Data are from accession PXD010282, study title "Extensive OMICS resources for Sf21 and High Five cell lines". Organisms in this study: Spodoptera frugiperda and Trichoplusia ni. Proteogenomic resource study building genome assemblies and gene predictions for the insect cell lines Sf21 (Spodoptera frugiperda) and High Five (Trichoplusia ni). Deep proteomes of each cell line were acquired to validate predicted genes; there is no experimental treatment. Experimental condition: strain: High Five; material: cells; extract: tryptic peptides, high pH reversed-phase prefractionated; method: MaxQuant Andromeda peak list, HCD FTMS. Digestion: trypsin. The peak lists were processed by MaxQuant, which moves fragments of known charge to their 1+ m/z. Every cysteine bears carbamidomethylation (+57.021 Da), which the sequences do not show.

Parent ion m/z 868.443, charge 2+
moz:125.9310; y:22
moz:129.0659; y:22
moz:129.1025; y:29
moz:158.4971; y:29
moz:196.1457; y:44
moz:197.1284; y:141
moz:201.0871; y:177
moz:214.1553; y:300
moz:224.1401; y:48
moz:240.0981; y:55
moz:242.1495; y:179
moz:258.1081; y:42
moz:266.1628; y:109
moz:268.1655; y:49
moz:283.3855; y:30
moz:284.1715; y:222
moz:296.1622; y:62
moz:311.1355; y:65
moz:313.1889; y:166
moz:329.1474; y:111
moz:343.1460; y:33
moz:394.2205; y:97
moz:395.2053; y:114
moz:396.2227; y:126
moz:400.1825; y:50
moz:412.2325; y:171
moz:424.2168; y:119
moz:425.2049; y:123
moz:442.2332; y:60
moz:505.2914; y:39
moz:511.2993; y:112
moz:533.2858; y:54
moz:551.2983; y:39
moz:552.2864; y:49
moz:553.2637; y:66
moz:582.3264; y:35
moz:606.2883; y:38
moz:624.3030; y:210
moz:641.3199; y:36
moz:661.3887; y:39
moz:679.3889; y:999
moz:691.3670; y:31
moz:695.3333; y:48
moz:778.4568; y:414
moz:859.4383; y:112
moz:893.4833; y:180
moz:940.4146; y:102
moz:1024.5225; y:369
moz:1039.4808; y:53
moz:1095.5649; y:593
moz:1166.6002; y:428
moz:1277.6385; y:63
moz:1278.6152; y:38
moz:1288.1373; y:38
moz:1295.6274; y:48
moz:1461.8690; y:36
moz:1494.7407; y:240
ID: QLAEQAAMDVPAVQHK (0.99)
Modified residues: none
Chemical formula: C74H122N22O24S
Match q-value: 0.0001
Precursor neutral mass: 1734.871 Da
Stretches of unproven order: Q1-L2, P11-A12, H15-K16
Peak labels:
m/z 284.1715: y2
m/z 412.2325: y3
m/z 511.2993: y4
m/z 679.3889: y6
m/z 778.4568: y7
m/z 893.4833: y8
m/z 1024.5225: y9
m/z 1095.5649: y10
m/z 1166.6002: y11
m/z 1494.7407: y14
m/z 242.1495: b2
m/z 313.1889: b3
m/z 442.2332: b4
m/z 641.3199: b6
m/z 129.1025: y1-18
m/z 266.1628: y2-18
m/z 394.2205: y3-18
m/z 395.2053: y3-17
m/z 1277.6385: y12-17
m/z 224.1401: b2-18
m/z 296.1622: b3-17
m/z 424.2168: b4-18
m/z 425.2049: b4-17
m/z 552.2864: b5-18
m/z 553.2637: b5-17
m/z 624.3030: b6-17
m/z 695.3333: b7-17
m/z 940.4146: b9-18
m/z 1039.4808: b10-18
m/z 214.1553: a2
m/z 859.4383: prec-18^2+
m/z 197.1284: int(VP)
m/z 201.0871: int(AE)
m/z 240.0981: int(EQ-18)
m/z 258.1081: int(EQ)
m/z 268.1655: int(VPA)
m/z 311.1355: int(AEQ-18)
m/z 329.1474: int(AEQ)
m/z 396.2227: int(PAVQ)
m/z 400.1825: int(AEQA)
m/z 533.2858: int(PAVQH)